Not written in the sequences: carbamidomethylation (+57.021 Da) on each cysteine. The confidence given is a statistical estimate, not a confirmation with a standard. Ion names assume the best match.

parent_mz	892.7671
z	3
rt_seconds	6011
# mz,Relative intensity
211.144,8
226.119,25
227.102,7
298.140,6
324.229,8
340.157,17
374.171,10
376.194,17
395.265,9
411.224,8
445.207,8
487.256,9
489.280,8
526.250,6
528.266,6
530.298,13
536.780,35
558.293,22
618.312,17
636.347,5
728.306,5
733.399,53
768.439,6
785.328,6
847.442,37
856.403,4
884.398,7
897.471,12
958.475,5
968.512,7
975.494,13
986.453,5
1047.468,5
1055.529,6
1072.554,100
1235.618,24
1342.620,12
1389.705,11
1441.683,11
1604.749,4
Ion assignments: 376.194 -> y(3) +SNR, 489.280 -> y(4) +L, 636.347 -> y(5) +F, 733.399 -> y(6) +P, 847.442 -> y(7) +N, 975.494 -> y(8) +Q, 1072.554 -> y(9) +P, 536.780 -> y(9)++, 1235.618 -> y(10) +Y, 618.312 -> y(10)++, 298.140 -> b(3) +APE, 445.207 -> b(4) +F, 558.293 -> b(5) +L, 897.471 -> b(8) +PLE, 968.512 -> b(9) +A, 1342.620 -> b(13), 1441.683 -> b(14) +V, 1604.749 -> b(15) +Y, 958.475 -> y(8)-NH3, 1055.529 -> y(9)-NH3, 528.266 -> y(9)-NH3++, 530.298 -> a(5), 211.144 -> internal LP, 226.119 -> internal PQ, 227.102 -> internal PE, 324.229 -> internal LPL, 374.171 -> internal PEF, 411.224 -> internal PLEA, 487.256 -> internal PEFL, 526.250 -> internal PLEAN(deam)
Sequence: APEFLPLEAN(deam)SDGVYPQNPFLSNR (confidence 0.90)
Molecular formula: C121H178N30O39
Calculated monoisotopic mass: 2675.2867 Da
Explained intensity: 87%
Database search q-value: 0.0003
Source protein: TonB-dependent receptor (MXAN_4746, Q1D365)
Protein positions: 389-412
Residues the ladder does not order: A1-E3, P6-E8, N10-G13, S22-R24

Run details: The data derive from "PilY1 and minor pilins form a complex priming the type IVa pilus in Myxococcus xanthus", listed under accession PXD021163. Sample source (organism): Myxococcus xanthus DK 1622. Sample details: strain: DK1622 derivative. The digestion used trypsin. Data acquired on Q Exactive.